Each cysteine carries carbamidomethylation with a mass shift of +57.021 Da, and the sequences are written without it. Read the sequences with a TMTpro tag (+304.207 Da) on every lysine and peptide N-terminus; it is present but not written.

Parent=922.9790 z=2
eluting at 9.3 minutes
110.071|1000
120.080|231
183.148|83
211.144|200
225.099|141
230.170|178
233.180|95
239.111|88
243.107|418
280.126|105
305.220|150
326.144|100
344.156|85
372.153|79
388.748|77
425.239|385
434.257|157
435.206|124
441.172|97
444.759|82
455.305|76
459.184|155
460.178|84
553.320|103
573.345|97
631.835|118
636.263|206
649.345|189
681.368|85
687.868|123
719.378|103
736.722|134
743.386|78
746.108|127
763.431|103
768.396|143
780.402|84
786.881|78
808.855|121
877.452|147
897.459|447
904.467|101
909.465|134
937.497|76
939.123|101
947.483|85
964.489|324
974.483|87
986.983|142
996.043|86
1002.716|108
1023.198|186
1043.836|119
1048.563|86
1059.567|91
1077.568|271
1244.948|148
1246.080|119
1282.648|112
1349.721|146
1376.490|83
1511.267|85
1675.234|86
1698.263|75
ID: ETNLDSLPLVDTHS
How sure: 99%
Modifications: only the fixed ones
Elemental formula: C73[13C]7H130N18[15N]2O29
Calculated mass: 1843.9488 Da
Precursor mass error: -2.9 ppm
Bonds covered: 8 of 13
Observed mass: 1843.943 Da
Cleavage: one end was not made by the enzyme
Marked peaks:
110.071|1000 imm H
120.080|231 n/a
183.148|83 n/a
211.144|200 n/a
225.099|141 y2-18
230.170|178 n/a
233.180|95 n/a
239.111|88 n/a
243.107|418 y2
280.126|105 n/a
305.220|150 n/a
326.144|100 y3-18
344.156|85 y3
372.153|79 n/a
388.748|77 n/a
425.239|385 int. PLVD
434.257|157 b1
435.206|124 n/a
441.172|97 y4-18
444.759|82 n/a
455.305|76 n/a
459.184|155 y4
460.178|84 n/a
553.320|103 n/a
573.345|97 n/a
631.835|118 n/a
636.263|206 n/a
649.345|189 b3
681.368|85 n/a
687.868|123 n/a
719.378|103 n/a
736.722|134 n/a
743.386|78 n/a
746.108|127 n/a
763.431|103 n/a
768.396|143 y7
780.402|84 n/a
786.881|78 n/a
808.855|121 n/a
877.452|147 b5
897.459|447 n/a
904.467|101 n/a
909.465|134 n/a
937.497|76 n/a
939.123|101 n/a
947.483|85 n/a
964.489|324 b6
974.483|87 n/a
986.983|142 n/a
996.043|86 n/a
1002.716|108 n/a
1023.198|186 n/a
1043.836|119 n/a
1048.563|86 n/a
1059.567|91 b7-18
1077.568|271 b7
1244.948|148 n/a
1246.080|119 n/a
1282.648|112 n/a
1349.721|146 n/a
1376.490|83 n/a
1511.267|85 n/a
1675.234|86 n/a
1698.263|75 n/a

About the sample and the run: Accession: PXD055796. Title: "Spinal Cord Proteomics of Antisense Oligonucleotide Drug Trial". This sample is of Homo sapiens origin. Sample details: run type: fraction series; material: spinal cord tissue; extract: high-pH reversed-phase peptide fraction; fraction: 55. Digestion of the proteins employed trypsin. Which instrument and fragmentation? Orbitrap Astral and HCD.